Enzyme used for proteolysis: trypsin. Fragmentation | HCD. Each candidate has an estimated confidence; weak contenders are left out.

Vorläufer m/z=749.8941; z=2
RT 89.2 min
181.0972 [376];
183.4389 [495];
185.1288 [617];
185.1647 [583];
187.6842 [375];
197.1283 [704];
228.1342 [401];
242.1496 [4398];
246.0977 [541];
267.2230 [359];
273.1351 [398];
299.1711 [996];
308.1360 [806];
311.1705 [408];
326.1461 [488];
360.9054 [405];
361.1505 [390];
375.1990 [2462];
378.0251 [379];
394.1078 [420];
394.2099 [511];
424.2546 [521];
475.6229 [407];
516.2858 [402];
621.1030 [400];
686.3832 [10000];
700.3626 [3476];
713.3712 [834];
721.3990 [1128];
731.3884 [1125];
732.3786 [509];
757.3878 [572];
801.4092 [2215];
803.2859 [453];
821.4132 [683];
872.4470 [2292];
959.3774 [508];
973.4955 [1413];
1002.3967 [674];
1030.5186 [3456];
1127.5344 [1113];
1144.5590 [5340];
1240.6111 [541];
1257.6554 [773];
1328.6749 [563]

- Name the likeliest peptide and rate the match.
  AVAINGTATPLDAER (secure, 99%)

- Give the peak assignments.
  375.1990 → y3
700.3626 → y6
801.4092 → y7
872.4470 → y8
973.4955 → y9
1030.5186 → y10
1144.5590 → y11
1328.6749 → y13
242.1496 → b3
1127.5344 → y11-NH3
1240.6111 → y12-NH3
185.1288 → internal AI
228.1342 → internal IN
299.1711 → internal AIN